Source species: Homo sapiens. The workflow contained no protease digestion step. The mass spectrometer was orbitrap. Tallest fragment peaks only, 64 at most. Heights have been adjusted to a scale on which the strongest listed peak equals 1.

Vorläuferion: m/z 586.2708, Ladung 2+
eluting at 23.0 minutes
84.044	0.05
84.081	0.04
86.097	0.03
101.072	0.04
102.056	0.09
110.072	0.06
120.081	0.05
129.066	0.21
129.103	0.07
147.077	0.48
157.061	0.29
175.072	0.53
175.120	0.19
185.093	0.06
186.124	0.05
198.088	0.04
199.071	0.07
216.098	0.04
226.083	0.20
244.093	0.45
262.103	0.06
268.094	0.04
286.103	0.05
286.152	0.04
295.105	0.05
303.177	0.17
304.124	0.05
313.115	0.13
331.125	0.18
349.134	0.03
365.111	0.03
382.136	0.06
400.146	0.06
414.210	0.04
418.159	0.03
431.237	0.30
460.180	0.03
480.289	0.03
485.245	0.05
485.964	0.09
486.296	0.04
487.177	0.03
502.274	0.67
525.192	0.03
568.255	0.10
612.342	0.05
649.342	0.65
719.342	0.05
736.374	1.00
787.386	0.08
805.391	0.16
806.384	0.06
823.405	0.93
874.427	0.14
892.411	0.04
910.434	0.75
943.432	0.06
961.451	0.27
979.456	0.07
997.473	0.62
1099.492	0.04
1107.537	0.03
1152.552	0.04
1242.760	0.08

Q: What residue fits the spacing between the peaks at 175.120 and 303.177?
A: The two peaks differ by 128.057; this matches glutamine (Q), residue mass 128.059.

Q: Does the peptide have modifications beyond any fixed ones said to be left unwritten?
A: None to report.

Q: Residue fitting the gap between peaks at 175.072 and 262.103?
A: The step is 87.031; serine (S) has residue mass 87.032 and matches it.

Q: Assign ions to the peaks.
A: 175.120 [y1 +R] | 303.177 [y2 +Q] | 431.237 [y3 +Q] | 502.274 [y4 +A] | 649.342 [y5 +F] | 736.374 [y6 +S] | 823.405 [y7 +S] | 910.434 [y8 +S] | 997.473 [y9 +S] | 175.072 [b2 +SS] | 262.103 [b3 +S] | 349.134 [b4 +S] | 286.152 [y2-NH3] | 414.210 [y3-NH3] | 485.245 [y4-NH3] | 719.342 [y6-NH3] | 805.391 [y7-H2O] | 806.384 [y7-NH3] | 979.456 [y9-H2O] | 157.061 [b2-H2O] | 244.093 [b3-H2O] | 331.125 [b4-H2O] | 418.159 [b5-H2O] | 147.077 [a2] | 84.044 [immonium Q-NH3] | 101.072 [immonium Q] | 120.081 [immonium F]

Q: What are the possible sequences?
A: SSSSSSFAQQR (very high, 99%)

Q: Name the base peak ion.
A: m/z 736.374 represents y6, namely the last 6 residues (SFAQQR), charge 1+.

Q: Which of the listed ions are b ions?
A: b2, b3 and b4.

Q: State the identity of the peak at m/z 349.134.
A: The m/z 349.134 peak is b4, meaning the first 4 residues (SSSS), charge 1+.

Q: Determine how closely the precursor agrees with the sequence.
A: Taking 586.2705 as the calculated m/z, the error equals +0.4 ppm.